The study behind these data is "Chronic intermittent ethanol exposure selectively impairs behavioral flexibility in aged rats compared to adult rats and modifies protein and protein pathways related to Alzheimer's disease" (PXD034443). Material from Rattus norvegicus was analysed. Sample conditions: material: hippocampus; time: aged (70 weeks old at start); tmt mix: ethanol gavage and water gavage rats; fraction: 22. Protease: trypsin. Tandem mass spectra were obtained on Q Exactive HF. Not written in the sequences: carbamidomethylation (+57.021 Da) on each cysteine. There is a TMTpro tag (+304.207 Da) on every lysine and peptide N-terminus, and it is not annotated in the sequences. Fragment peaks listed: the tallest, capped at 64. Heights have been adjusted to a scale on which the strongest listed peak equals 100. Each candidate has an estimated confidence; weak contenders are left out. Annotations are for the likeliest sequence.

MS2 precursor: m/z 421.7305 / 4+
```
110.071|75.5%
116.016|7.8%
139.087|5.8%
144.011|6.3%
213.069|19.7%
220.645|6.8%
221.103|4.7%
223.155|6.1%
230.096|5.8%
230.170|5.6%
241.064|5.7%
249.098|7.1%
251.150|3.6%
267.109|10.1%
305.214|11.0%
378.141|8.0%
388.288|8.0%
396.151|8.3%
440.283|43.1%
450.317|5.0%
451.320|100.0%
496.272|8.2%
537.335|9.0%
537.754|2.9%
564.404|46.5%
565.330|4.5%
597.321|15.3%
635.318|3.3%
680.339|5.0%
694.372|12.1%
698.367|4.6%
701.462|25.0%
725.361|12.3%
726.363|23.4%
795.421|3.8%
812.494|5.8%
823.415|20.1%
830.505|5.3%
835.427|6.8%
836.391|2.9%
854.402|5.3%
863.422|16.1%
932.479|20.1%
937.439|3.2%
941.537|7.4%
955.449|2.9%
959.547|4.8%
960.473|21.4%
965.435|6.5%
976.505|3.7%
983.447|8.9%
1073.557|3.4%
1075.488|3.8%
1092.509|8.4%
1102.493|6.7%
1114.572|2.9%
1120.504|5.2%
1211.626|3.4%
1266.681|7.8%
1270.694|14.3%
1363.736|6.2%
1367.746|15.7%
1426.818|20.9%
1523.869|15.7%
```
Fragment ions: y1+ +K = 451.320, y2+ +I = 564.404, y3+ +H = 701.462, y4+ +E = 830.505, y5+ +E = 959.547, b3+ +CPY = 725.361, b4+ +E = 854.402, b5+ +E = 983.447, b6+ +H = 1120.504, y4-H2O+ = 812.494, y5-H2O+ = 941.537, b4-H2O+ = 836.391, b5-H2O+ = 965.435, b6-H2O+ = 1102.493, a5+ = 955.449, a6+ = 1092.509, internal HI-CO = 223.155, internal EH-H2O = 249.098, internal HI = 251.150, internal EH = 267.109, internal EEH-H2O = 378.141, internal EEH = 396.151, H immonium = 110.071, tag ion = 305.214
Candidate sequences:
1) CPYEEHIK: 0.99
Mass error: -1.1 ppm
Backbone bonds with an ion: 5 of 7
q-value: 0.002
Organism: Rattus norvegicus
Residues whose order the peaks leave open: C1-Y3